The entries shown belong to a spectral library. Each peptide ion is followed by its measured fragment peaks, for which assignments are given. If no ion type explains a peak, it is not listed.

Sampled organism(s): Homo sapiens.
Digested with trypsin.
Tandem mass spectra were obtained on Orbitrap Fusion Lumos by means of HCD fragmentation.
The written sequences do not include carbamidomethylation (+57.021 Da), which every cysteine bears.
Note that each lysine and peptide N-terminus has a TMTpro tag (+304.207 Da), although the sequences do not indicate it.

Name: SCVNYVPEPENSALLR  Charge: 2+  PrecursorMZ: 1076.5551
Mz=175.119 | i=16 | ann=y1
Mz=305.214 | i=9 | ann=whole tag
Mz=392.247 | i=20 | ann=b1
Mz=552.278 | i=20 | ann=b2
Mz=623.351 | i=14 | ann=a3
Mz=651.346 | i=18 | ann=b3
Mz=673.399 | i=15 | ann=y6
Mz=765.389 | i=28 | ann=b4
Mz=899.494 | i=51 | ann=y8
Mz=928.453 | i=59 | ann=b5
Mz=999.525 | i=11 | ann=a6
Mz=1027.520 | i=58 | ann=b6
Mz=1108.566 | i=8 | ann=y10-NH3
Mz=1125.589 | i=95 | ann=y10
Mz=1126.592 | i=100 | ann=y10 isotope
Mz=1224.659 | i=22 | ann=y11
Mz=1225.660 | i=25 | ann=y11 isotope
Mz=1253.616 | i=10 | ann=b8
Mz=1254.619 | i=10 | ann=b8 isotope
Mz=1387.720 | i=9 | ann=y12
Mz=1388.725 | i=15 | ann=y12 isotope
Mz=1501.763 | i=12 | ann=y13
ID confidence: very strong

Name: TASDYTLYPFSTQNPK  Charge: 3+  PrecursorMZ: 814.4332
Mz=136.076 | i=32 | ann=imm. Y
Mz=217.133 | i=16 | ann=internal PF-CO
Mz=230.113 | i=3 | ann=internal TQ
Mz=245.128 | i=10 | ann=internal PF
Mz=274.690 | i=5 | ann=y2 2+
Mz=305.214 | i=4 | ann=whole tag
Mz=314.150 | i=5 | ann=internal PFS-H2O
Mz=332.161 | i=10 | ann=internal PFS
Mz=406.262 | i=4 | ann=b1
Mz=451.320 | i=18 | ann=y1
Mz=477.300 | i=6 | ann=b2
Mz=548.373 | i=100 | ann=y2
Mz=561.267 | i=5 | ann=internal PFSTQ
Mz=564.332 | i=6 | ann=b3
Mz=611.841 | i=5 | ann=y8 2+
Mz=662.416 | i=20 | ann=y3
Mz=675.310 | i=5 | ann=internal PFSTQN
Mz=679.359 | i=31 | ann=b4
Mz=773.448 | i=5 | ann=y4-NH3
Mz=790.474 | i=6 | ann=y4
Mz=842.421 | i=21 | ann=b5
Mz=891.521 | i=6 | ann=y5
Mz=915.476 | i=4 | ann=a6
Mz=925.458 | i=32 | ann=b6-H2O
Mz=943.469 | i=44 | ann=b6
Mz=978.553 | i=7 | ann=y6
Mz=1028.557 | i=6 | ann=a7
Mz=1038.542 | i=13 | ann=b7-H2O
Mz=1056.552 | i=42 | ann=b7
Mz=1191.620 | i=7 | ann=a8
Mz=1219.615 | i=28 | ann=b8
Mz=1222.674 | i=15 | ann=y8
ID confidence: very strong

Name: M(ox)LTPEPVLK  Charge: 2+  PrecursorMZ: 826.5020
Mz=305.214 | i=7 | ann=whole tag
Mz=451.321 | i=29 | ann=y1
Mz=452.250 | i=12 | ann=b1
Mz=501.336 | i=11 | ann=b2-CH4SO
Mz=537.340 | i=4 | ann=a2
Mz=564.405 | i=17 | ann=y2
Mz=565.334 | i=11 | ann=b2
Mz=602.384 | i=29 | ann=b3-CH4SO
Mz=638.387 | i=3 | ann=a3
Mz=666.382 | i=25 | ann=b3
Mz=760.526 | i=48 | ann=y4
Mz=794.503 | i=100 | ann=precursor-CH4SO 2+
Mz=828.479 | i=16 | ann=b5-CH4SO
Mz=892.477 | i=12 | ann=b5
Mz=986.620 | i=60 | ann=y6
Mz=1024.600 | i=7 | ann=b7-CH4SO
Mz=1087.668 | i=11 | ann=y7
Mz=1088.597 | i=4 | ann=b7
Mz=1137.683 | i=8 | ann=b8-CH4SO
Mz=1200.751 | i=6 | ann=y8
Mz=1201.681 | i=4 | ann=b8
ID confidence: very strong

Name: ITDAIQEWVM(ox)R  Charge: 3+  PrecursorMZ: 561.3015
Mz=159.092 | i=10 | ann=imm. W
Mz=175.119 | i=9 | ann=y1
Mz=258.109 | i=4 | ann=internal QE
Mz=258.157 | i=5 | ann=y2-CH4SO
Mz=322.155 | i=9 | ann=y2
Mz=357.225 | i=8 | ann=y3-CH4SO
Mz=390.304 | i=3 | ann=a1
Mz=418.299 | i=17 | ann=b1
Mz=421.223 | i=11 | ann=y3
Mz=423.700 | i=7 | ann=y6-H2O 2+
Mz=519.347 | i=4 | ann=b2
Mz=543.304 | i=23 | ann=y4-CH4SO
Mz=607.302 | i=17 | ann=y4
Mz=634.374 | i=83 | ann=b3
Mz=672.346 | i=31 | ann=y5-CH4SO
Mz=677.416 | i=8 | ann=a4
Mz=705.411 | i=100 | ann=b4
Mz=736.345 | i=18 | ann=y5
Mz=790.500 | i=4 | ann=a5
Mz=800.405 | i=40 | ann=y6-CH4SO
Mz=818.495 | i=21 | ann=b5
Mz=847.376 | i=7 | ann=y6-NH3
Mz=864.403 | i=19 | ann=y6
Mz=913.489 | i=3 | ann=y7-CH4SO
Mz=1075.595 | i=4 | ann=b7
ID confidence: very strong

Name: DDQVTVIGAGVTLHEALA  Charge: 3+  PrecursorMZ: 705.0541
Mz=110.071 | i=10 | ann=imm. H
Mz=203.139 | i=11 | ann=y2
Mz=267.109 | i=14 | ann=internal HE
Mz=338.146 | i=11 | ann=internal HEA
Mz=451.230 | i=10 | ann=internal LHEA
Mz=535.268 | i=30 | ann=b2
Mz=540.278 | i=23 | ann=y5
Mz=663.328 | i=100 | ann=b3
Mz=762.396 | i=44 | ann=b4
Mz=845.433 | i=90 | ann=b5-H2O
Mz=863.444 | i=46 | ann=b5
Mz=910.498 | i=16 | ann=y9
Mz=920.493 | i=10 | ann=b15 2+
Mz=944.501 | i=15 | ann=b6-H2O
Mz=956.011 | i=10 | ann=b16 2+
Mz=962.512 | i=35 | ann=b6
Mz=1038.558 | i=30 | ann=y11
Mz=1151.642 | i=15 | ann=y12
Mz=1821.959 | i=10 | ann=b15-H2O
ID confidence: very strong